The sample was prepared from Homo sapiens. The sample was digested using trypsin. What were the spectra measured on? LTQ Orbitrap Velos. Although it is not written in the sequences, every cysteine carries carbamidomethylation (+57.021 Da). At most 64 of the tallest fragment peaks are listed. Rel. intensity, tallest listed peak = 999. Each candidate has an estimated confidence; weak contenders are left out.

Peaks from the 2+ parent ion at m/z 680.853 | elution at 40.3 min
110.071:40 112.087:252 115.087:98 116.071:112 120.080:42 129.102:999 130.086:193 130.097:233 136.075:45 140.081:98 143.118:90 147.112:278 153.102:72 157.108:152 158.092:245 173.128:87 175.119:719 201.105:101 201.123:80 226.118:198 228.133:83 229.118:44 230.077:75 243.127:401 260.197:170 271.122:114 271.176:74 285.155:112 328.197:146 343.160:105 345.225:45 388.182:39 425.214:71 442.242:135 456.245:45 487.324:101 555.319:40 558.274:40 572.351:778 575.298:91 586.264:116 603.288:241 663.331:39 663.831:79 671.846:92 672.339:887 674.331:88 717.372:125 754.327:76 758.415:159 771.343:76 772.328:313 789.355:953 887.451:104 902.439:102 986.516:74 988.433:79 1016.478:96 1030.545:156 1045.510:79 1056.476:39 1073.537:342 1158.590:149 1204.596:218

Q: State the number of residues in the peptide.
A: 12 residues long.

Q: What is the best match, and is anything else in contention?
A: SDKGEELDNLIK
Chance of being right: 99%
Alternative assignments: none

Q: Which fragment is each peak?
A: 129.102 y1-H2O; 672.339 prec-NH3^2+; 147.112 y1; 130.086 y1-NH3; 260.197 y2; 1030.545 y9; 487.324 y4; 671.846 prec-H2O^2+; 988.433 b9; 388.182 b4

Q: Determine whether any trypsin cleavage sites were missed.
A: Count: 1. Location: after K3.

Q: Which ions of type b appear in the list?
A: b4 and b9.